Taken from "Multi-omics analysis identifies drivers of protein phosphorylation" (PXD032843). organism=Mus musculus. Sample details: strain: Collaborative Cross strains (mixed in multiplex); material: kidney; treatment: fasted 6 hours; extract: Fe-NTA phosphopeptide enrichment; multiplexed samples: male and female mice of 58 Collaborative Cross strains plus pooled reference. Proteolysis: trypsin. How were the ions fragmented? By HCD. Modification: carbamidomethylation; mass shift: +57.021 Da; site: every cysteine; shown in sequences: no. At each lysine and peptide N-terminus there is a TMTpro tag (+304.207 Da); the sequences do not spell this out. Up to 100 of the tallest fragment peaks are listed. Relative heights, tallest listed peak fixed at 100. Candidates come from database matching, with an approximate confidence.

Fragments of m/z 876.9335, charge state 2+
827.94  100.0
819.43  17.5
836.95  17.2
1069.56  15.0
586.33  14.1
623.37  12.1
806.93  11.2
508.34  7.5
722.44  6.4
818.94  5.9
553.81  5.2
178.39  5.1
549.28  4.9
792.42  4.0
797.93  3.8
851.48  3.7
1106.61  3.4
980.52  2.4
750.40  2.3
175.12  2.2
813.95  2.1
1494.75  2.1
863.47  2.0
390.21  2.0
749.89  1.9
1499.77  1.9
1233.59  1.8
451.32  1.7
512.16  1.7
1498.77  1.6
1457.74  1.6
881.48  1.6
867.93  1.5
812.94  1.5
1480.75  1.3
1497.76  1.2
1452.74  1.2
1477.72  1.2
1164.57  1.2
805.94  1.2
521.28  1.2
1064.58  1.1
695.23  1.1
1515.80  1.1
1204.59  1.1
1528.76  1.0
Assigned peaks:
* 175.12 = y1
* 390.21 = y3
* 586.33 = y5
* 1204.59 = y10
* 549.28 = b2
* 792.42 = b4
* 863.47 = y8-H3PO4
* 1106.61 = y10-H3PO4
* 553.81 = y10-H3PO4^2+
* 1069.56 = b7-H3PO4
* 827.94 = p-H3PO4^2+
* 867.93 = p-H2O^2+
Top hit: EDSRPPT(ph)PVSQR
How sure: 0.80
Next best: EDS(ph)RPPTPVSQR 0.10
From protein: Zinc finger protein ubi-d4 (Dpf2, Q61103); Location: 242-253